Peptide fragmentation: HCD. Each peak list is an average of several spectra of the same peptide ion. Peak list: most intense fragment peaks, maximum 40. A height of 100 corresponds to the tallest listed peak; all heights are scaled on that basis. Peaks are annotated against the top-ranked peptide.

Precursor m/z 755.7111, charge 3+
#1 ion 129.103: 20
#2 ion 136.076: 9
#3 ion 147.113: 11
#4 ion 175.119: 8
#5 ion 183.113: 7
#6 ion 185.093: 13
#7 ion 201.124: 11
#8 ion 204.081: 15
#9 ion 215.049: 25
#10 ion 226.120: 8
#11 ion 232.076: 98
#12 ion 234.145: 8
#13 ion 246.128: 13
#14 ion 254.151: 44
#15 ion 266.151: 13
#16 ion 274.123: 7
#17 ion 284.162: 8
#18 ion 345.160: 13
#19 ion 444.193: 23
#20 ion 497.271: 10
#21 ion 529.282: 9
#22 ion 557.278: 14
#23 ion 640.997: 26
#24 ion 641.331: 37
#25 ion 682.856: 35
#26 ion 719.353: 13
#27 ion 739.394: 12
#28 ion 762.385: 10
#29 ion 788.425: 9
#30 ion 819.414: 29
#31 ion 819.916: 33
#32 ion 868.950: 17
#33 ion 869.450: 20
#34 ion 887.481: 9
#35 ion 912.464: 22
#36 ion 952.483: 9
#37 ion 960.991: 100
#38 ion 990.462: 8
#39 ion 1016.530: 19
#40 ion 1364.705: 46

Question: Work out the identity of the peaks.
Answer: 147.113 is y1, 234.145 is y2, 762.385 is y7, 1364.705 is y12, 682.856 is y12 2+, 739.394 is y13 2+, 819.414 is y14 2+, 868.950 is y15 2+, 912.464 is y16 2+, 960.991 is y17 2+, 640.997 is y17 3+, 232.076 is b2, 345.160 is b3, 129.103 is y1-H2O, 952.483 is y17-NH3 2+, 204.081 is a2, 183.113 is int. LS-H2O, 185.093 is int. PS, 201.124 is int. LS, 246.128 is int. C[Carbamidomethyl]L-CO, 266.151 is int. PSV-H2O, 274.123 is int. C[Carbamidomethyl]L, 284.162 is int. PSV, 444.193 is int. PSVC[Carbamidomethyl], 557.278 is int. PSVC[Carbamidomethyl]L, 641.331 is y17 3+ iso1, 819.916 is y14 2+ iso1, 869.450 is y15 2+ iso1

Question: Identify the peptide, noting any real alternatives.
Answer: AC[Carbamidomethyl]LPSVC[Carbamidomethyl]LPTTFRPASC[Carbamidomethyl]LSK (secure, 99%)